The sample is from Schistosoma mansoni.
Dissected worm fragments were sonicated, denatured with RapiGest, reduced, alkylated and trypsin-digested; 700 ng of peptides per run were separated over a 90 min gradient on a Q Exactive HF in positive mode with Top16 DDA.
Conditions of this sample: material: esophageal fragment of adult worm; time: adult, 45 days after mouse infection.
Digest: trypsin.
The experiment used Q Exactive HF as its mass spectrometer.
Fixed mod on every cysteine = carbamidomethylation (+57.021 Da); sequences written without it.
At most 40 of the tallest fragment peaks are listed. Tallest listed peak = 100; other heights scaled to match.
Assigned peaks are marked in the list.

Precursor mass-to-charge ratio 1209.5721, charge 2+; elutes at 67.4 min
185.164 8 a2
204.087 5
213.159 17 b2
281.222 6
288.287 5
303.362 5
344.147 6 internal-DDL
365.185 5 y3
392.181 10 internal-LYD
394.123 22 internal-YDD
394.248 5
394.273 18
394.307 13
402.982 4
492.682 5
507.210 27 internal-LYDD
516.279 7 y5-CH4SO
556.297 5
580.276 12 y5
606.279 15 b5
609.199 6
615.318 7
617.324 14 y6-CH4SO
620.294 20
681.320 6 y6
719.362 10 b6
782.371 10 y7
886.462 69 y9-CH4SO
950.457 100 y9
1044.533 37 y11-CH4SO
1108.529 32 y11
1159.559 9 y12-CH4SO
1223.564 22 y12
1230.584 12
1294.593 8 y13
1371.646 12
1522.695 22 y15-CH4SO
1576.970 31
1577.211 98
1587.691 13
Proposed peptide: VLYDDLIEYADGTPATTSQM(ox)AK
Certainty: 99%
Intensity explained: 63% | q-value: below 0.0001 | Source protein: Cytochrome C1, putative (G4LZ24) | Protein positions: 213-234